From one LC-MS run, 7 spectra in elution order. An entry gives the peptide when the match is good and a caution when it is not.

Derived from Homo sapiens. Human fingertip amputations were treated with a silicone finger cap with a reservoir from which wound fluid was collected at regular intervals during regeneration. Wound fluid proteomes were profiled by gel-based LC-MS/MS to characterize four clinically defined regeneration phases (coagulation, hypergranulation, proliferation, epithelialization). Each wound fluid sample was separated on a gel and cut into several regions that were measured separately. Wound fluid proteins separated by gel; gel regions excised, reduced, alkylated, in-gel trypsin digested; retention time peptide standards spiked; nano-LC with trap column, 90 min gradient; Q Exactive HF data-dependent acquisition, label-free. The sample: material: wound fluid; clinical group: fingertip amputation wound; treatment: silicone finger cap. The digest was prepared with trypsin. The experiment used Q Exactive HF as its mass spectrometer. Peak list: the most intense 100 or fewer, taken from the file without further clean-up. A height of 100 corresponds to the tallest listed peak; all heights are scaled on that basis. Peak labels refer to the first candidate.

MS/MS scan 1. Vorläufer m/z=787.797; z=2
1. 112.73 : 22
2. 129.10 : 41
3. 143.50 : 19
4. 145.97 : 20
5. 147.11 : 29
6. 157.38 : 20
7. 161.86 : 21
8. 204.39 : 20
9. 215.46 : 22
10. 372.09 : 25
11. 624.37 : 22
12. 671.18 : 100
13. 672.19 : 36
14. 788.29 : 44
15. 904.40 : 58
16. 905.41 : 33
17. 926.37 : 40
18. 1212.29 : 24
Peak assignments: -
Leading candidate: not identified

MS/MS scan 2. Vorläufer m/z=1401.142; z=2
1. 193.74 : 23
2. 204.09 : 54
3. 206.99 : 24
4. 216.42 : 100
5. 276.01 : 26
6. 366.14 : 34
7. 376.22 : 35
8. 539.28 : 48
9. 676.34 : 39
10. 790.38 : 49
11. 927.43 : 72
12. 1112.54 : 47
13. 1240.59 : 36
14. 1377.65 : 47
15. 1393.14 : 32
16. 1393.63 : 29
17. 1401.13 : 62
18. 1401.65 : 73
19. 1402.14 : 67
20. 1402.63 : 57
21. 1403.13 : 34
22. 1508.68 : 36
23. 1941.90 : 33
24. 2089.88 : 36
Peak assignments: y3 +TQK 376.22, y4 +Y 539.28, y5 +H 676.34, y6 +N 790.38, y7 +H 927.43, y10 +EAL 1240.59, y11 +H 1377.65, y12 +M 1508.68, y16 1941.90
Leading candidate: WQQGNVFSC[+57.0215]SVMHEALHNHYTQK
Reliability: 90%
Chemical formula: C122H177N37O36S2; Intensity explained: 36%

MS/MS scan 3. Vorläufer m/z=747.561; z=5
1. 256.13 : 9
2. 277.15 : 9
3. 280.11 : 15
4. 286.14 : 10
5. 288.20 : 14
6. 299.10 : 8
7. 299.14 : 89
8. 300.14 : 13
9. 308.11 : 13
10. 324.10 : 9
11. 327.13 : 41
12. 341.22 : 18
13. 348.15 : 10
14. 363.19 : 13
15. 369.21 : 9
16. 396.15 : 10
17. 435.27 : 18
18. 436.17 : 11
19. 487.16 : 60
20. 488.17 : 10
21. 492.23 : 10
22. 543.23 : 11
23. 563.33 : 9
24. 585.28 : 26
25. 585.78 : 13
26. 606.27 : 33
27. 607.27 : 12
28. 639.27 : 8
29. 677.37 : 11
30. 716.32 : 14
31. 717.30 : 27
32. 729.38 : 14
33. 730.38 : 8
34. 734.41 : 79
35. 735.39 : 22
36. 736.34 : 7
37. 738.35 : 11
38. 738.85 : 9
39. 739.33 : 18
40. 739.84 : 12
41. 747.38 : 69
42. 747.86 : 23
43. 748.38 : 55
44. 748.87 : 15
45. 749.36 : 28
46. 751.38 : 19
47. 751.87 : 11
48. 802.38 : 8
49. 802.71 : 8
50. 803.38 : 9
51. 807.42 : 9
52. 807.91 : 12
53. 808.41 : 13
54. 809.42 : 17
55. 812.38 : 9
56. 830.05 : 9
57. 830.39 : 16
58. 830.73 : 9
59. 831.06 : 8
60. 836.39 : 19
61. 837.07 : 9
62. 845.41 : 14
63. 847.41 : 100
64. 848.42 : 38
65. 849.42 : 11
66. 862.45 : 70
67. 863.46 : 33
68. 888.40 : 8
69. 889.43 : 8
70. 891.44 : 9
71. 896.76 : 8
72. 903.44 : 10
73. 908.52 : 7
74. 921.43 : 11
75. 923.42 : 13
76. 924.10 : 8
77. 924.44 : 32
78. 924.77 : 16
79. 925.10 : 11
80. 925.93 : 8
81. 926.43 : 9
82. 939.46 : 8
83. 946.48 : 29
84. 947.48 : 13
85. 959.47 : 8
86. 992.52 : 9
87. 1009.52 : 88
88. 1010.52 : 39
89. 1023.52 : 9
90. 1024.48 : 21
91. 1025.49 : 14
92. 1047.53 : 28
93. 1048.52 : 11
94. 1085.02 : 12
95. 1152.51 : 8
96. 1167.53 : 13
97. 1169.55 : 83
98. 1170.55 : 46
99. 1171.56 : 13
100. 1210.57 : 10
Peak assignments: y3 +DTK 363.19, y4 +E 492.23, y5 +N 606.27, y7 +LQ 847.41, y8 +V 946.48, y9 +T 1047.53, y21^2 1210.57, b3 +TPG 256.13, b4 +I 369.21, b16^2 959.47, b18^2 +AG 1023.52, y6-H2O 716.32, y6-NH3 717.30, y7-NH3 830.39, a4 341.22, y5 13C 607.27, y7 13C 848.42, y7 13C2 849.42, y8 13C 947.48
Leading candidate: TPGIWLLHC[+57.0215]HVTDHIHAGM[+15.9949]ETTYTVLQNEDTK
Reliability: 90%
Chemical formula: C163H249N45O52S2; Intensity explained: 20%

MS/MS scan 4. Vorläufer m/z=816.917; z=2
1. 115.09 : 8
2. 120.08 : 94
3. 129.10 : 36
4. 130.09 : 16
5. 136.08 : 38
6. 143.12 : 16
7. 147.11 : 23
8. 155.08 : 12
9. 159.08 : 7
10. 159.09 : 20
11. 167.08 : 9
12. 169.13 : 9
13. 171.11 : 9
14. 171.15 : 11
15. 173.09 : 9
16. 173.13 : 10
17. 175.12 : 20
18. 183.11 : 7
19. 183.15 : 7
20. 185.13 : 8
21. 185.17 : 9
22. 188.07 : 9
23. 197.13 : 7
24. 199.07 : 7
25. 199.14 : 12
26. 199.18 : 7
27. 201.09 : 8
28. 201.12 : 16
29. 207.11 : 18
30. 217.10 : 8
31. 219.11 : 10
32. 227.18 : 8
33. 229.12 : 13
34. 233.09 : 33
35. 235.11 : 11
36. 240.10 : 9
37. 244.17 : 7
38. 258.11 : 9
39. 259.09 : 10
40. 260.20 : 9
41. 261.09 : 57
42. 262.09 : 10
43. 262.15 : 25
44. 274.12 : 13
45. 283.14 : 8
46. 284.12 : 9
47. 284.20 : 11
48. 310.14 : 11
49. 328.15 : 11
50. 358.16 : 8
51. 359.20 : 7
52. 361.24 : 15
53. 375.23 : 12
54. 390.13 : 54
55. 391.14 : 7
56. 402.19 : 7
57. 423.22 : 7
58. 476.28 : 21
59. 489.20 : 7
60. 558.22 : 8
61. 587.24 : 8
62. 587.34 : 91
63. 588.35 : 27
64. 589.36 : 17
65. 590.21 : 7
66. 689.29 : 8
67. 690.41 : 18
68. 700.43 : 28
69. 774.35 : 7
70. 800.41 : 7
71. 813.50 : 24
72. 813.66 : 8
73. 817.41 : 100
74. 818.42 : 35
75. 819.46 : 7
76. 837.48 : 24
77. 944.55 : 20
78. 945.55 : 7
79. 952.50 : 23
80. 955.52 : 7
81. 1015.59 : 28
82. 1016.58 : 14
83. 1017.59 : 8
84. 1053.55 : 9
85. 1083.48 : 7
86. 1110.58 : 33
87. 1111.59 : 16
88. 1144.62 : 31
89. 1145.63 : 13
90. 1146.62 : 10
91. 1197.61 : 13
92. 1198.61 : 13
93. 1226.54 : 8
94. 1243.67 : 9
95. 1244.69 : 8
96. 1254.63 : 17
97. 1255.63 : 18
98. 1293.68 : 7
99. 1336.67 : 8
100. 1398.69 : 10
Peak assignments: y1 +K 147.11, y2 +L 260.20, y3 +T 361.24, y5 +PE 587.34, y6 +L 700.43, y7 +L 813.50, y8 +M 944.55, y9 +A 1015.59, y10 +E 1144.62, y11 +V 1243.67, b2 +ME 261.09, b3 +E 390.13, b4 +V 489.20, b6 +EA 689.29, y1-H2O 129.10, y1-NH3 130.09, a2 233.09, int(PET-H2O) 310.14, int(PET) 328.15, int(EEV) 358.16, b2 13C 262.09, b3 13C 391.14, y5 13C 588.35, y8 13C 945.55, y10 13C 1145.63
Leading candidate: MEEVEAMLLPETLK
Reliability: 99%
Chemical formula: C71H121N15O24S2; Intensity explained: 35%

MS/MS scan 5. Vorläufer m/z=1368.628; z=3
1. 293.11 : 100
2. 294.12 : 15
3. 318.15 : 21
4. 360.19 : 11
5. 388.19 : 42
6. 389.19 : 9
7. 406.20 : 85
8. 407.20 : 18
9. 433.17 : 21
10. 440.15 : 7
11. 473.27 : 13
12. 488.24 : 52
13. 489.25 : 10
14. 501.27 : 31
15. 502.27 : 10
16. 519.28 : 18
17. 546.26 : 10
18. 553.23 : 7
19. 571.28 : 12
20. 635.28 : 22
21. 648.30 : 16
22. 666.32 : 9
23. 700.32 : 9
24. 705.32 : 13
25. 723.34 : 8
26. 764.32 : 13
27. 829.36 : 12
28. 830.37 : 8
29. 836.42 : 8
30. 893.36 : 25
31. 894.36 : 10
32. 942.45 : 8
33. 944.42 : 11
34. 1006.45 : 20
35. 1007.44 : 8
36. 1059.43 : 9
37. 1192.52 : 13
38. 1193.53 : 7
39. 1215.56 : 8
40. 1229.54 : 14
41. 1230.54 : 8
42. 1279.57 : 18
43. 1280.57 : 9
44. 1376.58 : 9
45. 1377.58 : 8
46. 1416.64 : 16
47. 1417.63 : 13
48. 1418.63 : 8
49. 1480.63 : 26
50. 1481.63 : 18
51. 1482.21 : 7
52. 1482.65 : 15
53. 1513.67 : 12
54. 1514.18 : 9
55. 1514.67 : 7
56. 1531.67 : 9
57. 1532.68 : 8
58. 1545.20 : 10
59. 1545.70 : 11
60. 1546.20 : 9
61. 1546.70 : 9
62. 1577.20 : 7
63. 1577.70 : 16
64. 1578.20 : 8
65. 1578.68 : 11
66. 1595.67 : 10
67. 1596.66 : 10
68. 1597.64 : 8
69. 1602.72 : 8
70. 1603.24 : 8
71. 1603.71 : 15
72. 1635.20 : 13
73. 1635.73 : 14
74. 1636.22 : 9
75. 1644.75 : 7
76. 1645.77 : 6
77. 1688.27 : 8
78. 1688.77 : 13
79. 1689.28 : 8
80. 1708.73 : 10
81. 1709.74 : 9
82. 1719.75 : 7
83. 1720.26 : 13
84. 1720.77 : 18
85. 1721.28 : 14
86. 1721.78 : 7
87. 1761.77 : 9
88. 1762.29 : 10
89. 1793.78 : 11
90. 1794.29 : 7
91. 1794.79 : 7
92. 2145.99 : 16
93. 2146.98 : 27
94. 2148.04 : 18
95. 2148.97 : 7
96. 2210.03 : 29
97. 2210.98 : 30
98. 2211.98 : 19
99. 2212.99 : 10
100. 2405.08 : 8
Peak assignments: y4 488.24, y5 +M[+15.9949] 635.28, y5^2 318.15, y6 +E 764.32, y7 +E 893.36, y8 +I 1006.45, y9 +W 1192.52, y10 +S 1279.57, y12 +SN 1480.63, y13 +D 1595.67, y14 +L 1708.73, y18 2210.03, y27^2 1577.20, y30^2 +GLD 1719.75, b2 +EY 293.11, b3 +L 406.20, b4 +I 519.28, b5 +M[+15.9949] 666.32, b6 +G 723.34, b7 +L 836.42, y5-CH4SO 571.28, y7-CH4SO 829.36, y8-CH4SO 942.45, y10-CH4SO 1215.56, y11-NH3 1376.58, y12-CH4SO 1416.64, y14-CH4SO 1644.75, y18-CH4SO 2145.99, y27-CH4SO^2 1545.20, b3-H2O 388.19, b4-H2O 501.27, b5-H2O 648.30, b6-H2O 705.32, int(M[+15.9949]GLD) 433.17, b2 13C 294.12, b3-H2O 13C 389.19, b3 13C 407.20, y4 13C 489.25, b4-H2O 13C 502.27, y7-CH4SO 13C 830.37, y7 13C 894.36, y9 13C 1193.53, y10 13C 1280.57, y11-NH3 13C 1377.58, y12 13C 1481.63, y27-CH4SO^2 13C 1545.70, y27-CH4SO^2 13C2 1546.20, y27-CH4SO^2 13C3 1546.70, y27^2 13C 1577.70, y27^2 13C2 1578.20, y13 13C 1596.66, y14-CH4SO 13C 1645.77, y14 13C 1709.74, y30^2 13C 1720.26, y30^2 13C2 1720.77, y30^2 13C3 1721.28, y18-CH4SO 13C 2146.98
Leading candidate: EYLIM[+15.9949]GLDGATYDLEGHPQYLLDSNSWIEEM[+15.9949]PSER
Reliability: 99%
Chemical formula: C180H267N43O63S2; Intensity explained: 69%

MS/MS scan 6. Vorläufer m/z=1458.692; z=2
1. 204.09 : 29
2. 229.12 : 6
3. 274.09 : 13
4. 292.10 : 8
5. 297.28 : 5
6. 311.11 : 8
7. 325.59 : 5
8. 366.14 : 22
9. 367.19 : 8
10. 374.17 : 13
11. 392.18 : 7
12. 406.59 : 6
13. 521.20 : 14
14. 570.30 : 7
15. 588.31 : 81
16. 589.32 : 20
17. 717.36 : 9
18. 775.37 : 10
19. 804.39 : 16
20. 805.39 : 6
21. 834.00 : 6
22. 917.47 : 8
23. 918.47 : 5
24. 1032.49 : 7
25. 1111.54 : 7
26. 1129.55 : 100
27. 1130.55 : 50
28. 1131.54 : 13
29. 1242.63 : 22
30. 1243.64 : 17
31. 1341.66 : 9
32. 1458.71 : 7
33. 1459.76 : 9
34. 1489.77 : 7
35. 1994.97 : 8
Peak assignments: y5 588.31, y6 +E 717.36, y7 +S 804.39, y8 +I 917.47, y9 +D 1032.49, y10 +P 1129.55, y11 +I 1242.63, b2 +EV 229.12, b3 +Y 392.18, y5-H2O 570.30, y10-H2O 1111.54, b3-H2O 374.17, b4-H2O 521.20, int(YM[+15.9949]) 311.11, y5 13C 589.32, y7 13C 805.39, y8 13C 918.47, y10 13C 1130.55, y10 13C2 1131.54, y11 13C 1243.64
Leading candidate: EVYM[+15.9949]PSSIFQDDFVIPDISEPGTWK
Reliability: 90%
Chemical formula: C134H194N28O43S; Intensity explained: 73%

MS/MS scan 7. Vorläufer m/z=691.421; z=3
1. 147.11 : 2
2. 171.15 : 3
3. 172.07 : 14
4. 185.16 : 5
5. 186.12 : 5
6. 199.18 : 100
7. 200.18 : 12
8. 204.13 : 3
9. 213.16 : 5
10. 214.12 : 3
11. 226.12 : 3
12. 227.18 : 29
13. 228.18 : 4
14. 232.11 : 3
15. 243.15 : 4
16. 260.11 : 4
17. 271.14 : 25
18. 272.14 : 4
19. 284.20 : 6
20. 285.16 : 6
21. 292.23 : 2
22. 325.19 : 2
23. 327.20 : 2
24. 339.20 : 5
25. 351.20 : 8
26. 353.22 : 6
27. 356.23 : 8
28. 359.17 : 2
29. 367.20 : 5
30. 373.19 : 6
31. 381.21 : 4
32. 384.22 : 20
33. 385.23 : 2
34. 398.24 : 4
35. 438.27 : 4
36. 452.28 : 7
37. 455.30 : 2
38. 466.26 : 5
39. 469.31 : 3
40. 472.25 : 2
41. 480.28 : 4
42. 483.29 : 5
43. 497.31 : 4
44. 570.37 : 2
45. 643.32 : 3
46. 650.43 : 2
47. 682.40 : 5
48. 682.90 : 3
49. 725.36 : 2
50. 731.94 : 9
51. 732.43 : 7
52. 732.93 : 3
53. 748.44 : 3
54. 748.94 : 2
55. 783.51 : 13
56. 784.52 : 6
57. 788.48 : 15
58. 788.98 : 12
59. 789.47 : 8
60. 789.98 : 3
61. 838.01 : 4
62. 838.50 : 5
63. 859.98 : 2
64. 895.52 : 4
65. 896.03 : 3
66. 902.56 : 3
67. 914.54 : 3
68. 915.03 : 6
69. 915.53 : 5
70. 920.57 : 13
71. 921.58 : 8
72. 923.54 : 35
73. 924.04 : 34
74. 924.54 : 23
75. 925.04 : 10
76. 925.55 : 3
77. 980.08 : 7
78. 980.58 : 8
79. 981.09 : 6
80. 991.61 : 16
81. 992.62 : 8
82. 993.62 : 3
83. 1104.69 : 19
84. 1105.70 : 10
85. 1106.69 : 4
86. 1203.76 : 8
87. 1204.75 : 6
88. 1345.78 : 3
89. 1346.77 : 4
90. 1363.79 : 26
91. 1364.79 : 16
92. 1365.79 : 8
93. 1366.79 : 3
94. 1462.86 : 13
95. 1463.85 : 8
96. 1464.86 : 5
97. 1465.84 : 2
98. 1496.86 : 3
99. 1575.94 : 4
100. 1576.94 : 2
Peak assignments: -
Leading candidate: unidentified